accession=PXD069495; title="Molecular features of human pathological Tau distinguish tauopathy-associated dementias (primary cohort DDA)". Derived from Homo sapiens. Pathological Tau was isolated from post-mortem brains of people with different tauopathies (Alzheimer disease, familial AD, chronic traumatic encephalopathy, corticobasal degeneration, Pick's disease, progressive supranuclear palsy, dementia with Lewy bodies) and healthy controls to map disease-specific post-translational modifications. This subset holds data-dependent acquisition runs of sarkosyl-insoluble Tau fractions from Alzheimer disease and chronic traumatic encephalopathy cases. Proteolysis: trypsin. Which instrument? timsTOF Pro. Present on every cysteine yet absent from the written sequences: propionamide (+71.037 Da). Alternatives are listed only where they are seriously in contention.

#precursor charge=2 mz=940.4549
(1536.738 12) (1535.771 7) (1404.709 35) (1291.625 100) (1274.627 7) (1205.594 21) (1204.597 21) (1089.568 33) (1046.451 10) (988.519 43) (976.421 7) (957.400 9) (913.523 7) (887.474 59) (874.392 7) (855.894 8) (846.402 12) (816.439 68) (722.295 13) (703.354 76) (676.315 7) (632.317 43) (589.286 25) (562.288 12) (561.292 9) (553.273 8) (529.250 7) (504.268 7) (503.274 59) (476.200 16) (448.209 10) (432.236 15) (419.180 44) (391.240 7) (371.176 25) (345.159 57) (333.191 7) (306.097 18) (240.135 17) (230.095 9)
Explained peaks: internal-CM (306.10), b3 (345.16), internal-CML (419.18), y3 (432.24), b4 (476.20), y4 (503.27), a5 (561.29), b5 (589.29), y5 (632.32), b6 (676.32), y6 (703.35), y7 (816.44), y15-18^2 (846.40), y8 (887.47), b9-17 (976.42), y9 (988.52), y10 (1089.57), y11 (1204.60), y11 M+1 (1205.59), y12 (1291.63), y13 (1404.71)
Proposed peptide: AVCMLSN[Deamidated]TTAIAEAWAR, probability 99%
Theoretical neutral mass: 1878.8968 Da | Precursor error: -0.8 ppm | Matched intensity: 80% | Backbone bonds with an ion: 12 of 16 | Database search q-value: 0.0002 | Precursor neutral mass: 1878.895 Da